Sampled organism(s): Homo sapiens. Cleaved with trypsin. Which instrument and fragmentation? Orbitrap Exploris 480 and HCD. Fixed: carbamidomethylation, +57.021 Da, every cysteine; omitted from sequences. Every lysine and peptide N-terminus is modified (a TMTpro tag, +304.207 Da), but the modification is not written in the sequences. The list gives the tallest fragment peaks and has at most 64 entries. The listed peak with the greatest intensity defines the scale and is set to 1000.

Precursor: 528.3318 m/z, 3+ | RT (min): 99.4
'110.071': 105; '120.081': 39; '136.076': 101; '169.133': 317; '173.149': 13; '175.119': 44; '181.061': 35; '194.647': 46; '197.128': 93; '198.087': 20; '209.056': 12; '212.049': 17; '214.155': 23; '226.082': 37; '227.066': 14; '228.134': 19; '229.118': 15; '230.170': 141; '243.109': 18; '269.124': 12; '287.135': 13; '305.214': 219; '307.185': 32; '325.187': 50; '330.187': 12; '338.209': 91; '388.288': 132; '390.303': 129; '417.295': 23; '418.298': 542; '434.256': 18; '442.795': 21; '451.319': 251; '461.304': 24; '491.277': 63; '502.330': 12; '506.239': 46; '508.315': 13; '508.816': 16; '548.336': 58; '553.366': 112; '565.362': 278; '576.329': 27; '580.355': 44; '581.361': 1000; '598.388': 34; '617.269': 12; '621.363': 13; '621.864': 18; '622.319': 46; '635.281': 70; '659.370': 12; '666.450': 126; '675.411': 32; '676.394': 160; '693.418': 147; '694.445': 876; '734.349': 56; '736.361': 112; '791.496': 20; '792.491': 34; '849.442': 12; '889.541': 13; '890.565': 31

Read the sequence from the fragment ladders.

At charge 3+, a precursor m/z of 528.3318 gives a neutral mass of 1581.974 Da.

y ions in order from the C-terminus, measured from water plus a proton (19.018):
y1 451.319: +432.301 = K(+304.21)
y2 565.362: +114.043 = N
y3 693.418: +128.056 = Q
y4 792.491: +99.073 = V
y5 889.541: +97.050 = P
MH+ exceeds the last y ion by 693.44, corresponding to a stretch that the mass alone does not identify

In the b series, reading runs from the N-terminus and begins at a proton (1.007):
b1 418.298: +417.291 = L/I with the terminal +304.21
b2 581.361: +163.063 = Y
b3 694.445: +113.084 = L/I
b4 791.496: +97.051 = P
b5 890.565: +99.069 = V
Subtracting water and the last b ion from MH+: 674.41 = a stretch that the mass alone does not identify

Peptide: LYLPVQNK | calculated mass: 1581.974 Da. The steps do not tell L from I, so the letters chosen there are not shown by the ladders.

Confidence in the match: 0.99
Matched peaks:
ion	m/z
Imm-Y	136.076
PV-CO internal	169.133
PV internal	197.128
VQ internal	228.134
QN internal	243.109
tag ion	305.214
PVQ internal	325.187
a1	390.303
b1	418.298
y1	451.319
y2-NH3	548.336
a2	553.366
y2	565.362
b2	581.361
a3	666.450
y3-H2O	675.411
y3-NH3	676.394
y3	693.418
b3	694.445
b4	791.496
y4	792.491
y5	889.541
b5	890.565
Likely interfering peptide: EGMNIVEAMER (3+, m/z 528.27): y1 175.119, b2 491.277, y4 506.239, b3 622.319, y5 635.281, y6 734.349, b4 736.361, b5 849.442